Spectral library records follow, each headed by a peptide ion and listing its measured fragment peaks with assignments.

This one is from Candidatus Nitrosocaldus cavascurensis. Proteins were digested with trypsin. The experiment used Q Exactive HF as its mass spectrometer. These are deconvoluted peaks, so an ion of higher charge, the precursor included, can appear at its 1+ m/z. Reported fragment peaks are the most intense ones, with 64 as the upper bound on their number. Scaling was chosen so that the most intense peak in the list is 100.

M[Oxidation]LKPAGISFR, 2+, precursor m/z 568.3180
BEGIN PEAKS
m=84.081 h=7 "Imm-K-NH3"
m=86.097 h=4 "Imm-L/I"
m=120.081 h=1 "Imm-F"
m=129.102 h=34
m=130.086 h=3
m=147.113 h=4
m=159.076 h=6
m=169.134 h=5
m=175.119 h=4 "y1"
m=187.071 h=3
m=218.150 h=7
m=233.132 h=31 "a2"
m=242.186 h=3 "LK internal"
m=244.093 h=4
m=252.171 h=4
m=261.127 h=9 "b2"
m=280.166 h=3
m=325.223 h=3 "b3-CH4SO"
m=329.182 h=1 "AGIS internal"
m=389.222 h=2 "b3"
m=409.220 h=2 "y3"
m=579.325 h=3 "y5"
m=616.378 h=1
m=650.361 h=4 "y6"
m=676.342 h=1
m=729.404 h=1 "y7-H2O"
m=730.393 h=3 "y7-NH3"
m=732.402 h=1
m=747.414 h=100 "y7"
m=779.441 h=5
m=803.443 h=2
m=858.485 h=2 "y8-NH3"
m=875.510 h=21 "y8"
m=890.472 h=2
m=892.524 h=1
m=918.467 h=8
m=948.413 h=1
m=949.546 h=9
m=961.509 h=1 "b9"
m=988.596 h=1 "y9"
m=989.500 h=3
m=998.577 h=3
m=1008.442 h=2
m=1016.472 h=2
m=1020.584 h=5
m=1054.606 h=2
m=1071.632 h=7
m=1135.626 h=43 "p"
END PEAKS
Match confidence: 0.99

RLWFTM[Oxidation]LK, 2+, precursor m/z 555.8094
BEGIN PEAKS
m=84.081 h=10 "Imm-K-NH3"
m=86.097 h=22 "Imm-L/I"
m=120.081 h=16 "Imm-F"
m=129.102 h=19 "y1-H2O"
m=130.086 h=10 "y1-NH3"
m=136.076 h=2
m=141.102 h=1
m=147.113 h=19 "y1"
m=157.108 h=2
m=158.964 h=2
m=169.097 h=1
m=175.119 h=2
m=187.108 h=12
m=215.103 h=7
m=242.185 h=1 "y2-H2O"
m=244.165 h=1
m=260.197 h=9 "y2"
m=270.193 h=2 "b2"
m=288.176 h=1
m=317.217 h=1
m=341.218 h=12
m=343.234 h=2 "y3-CH4SO"
m=401.239 h=3
m=407.231 h=1 "y3"
m=408.158 h=1
m=424.255 h=1
m=426.214 h=1 "b6(2+)"
m=428.277 h=4 "a3"
m=444.281 h=2 "y4-CH4SO"
m=456.272 h=3 "b3"
m=488.253 h=1
m=514.805 h=4
m=546.806 h=2 "p-H2O(2+)"
m=575.344 h=3 "a4"
m=591.350 h=1 "y5-CH4SO"
m=603.340 h=7 "b4"
m=620.363 h=2
m=651.316 h=2
m=660.359 h=3
m=676.393 h=3 "a5"
m=685.375 h=2
m=686.376 h=16 "b5-H2O"
m=704.388 h=12 "b5"
m=721.410 h=1
m=743.400 h=1
m=748.369 h=20
m=759.430 h=6
m=769.412 h=3
m=787.424 h=14 "b6-CH4SO"
m=831.440 h=2
m=833.413 h=5 "b6-H2O"
m=851.423 h=12 "b6"
m=872.513 h=9
m=895.437 h=4
m=900.508 h=10 "b7-CH4SO"
m=918.523 h=2
m=936.511 h=8 "a7"
m=964.505 h=4 "b7"
m=1002.587 h=2
m=1029.591 h=8
m=1046.614 h=100
m=1093.589 h=6
m=1110.613 h=66 "p"
m=1366.730 h=6
END PEAKS
Match confidence: 0.99